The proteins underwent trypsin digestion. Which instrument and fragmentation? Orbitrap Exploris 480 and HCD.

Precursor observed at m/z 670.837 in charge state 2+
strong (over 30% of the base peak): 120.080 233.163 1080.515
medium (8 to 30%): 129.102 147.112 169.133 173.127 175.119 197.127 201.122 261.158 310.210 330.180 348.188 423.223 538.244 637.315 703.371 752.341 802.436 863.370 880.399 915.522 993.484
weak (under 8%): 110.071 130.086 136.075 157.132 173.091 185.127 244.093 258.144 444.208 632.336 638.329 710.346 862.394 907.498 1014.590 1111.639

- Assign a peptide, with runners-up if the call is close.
  FLSIQDVDFEK (99%)

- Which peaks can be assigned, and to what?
  120.080 [imm. F], 233.163 [a2], 1080.515 [y9], 261.158 [b2], 173.127 [internal LS-CO], 201.122 [internal LS], 880.399 [y7], 538.244 [y4], 129.102 [y1-H2O], 752.341 [y6], 330.180 [b3-H2O], 863.370 [y7-NH3], 147.112 [y1], 423.223 [y3], 993.484 [y8], 637.315 [y5], 348.188 [b3], 444.208 [internal SIQD], 244.093 [internal QD], 130.086 [y1-NH3], 258.144 [y2-H2O], 862.394 [y7-H2O]

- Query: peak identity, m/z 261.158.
  The ion b2 accounts for m/z 261.158: the first 2 residues (FL), charge 1+.

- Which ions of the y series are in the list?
  y1, y3, y4, y5, y6, y7, y8 and y9.

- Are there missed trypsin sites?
  Zero.

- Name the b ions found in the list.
  b2 and b3.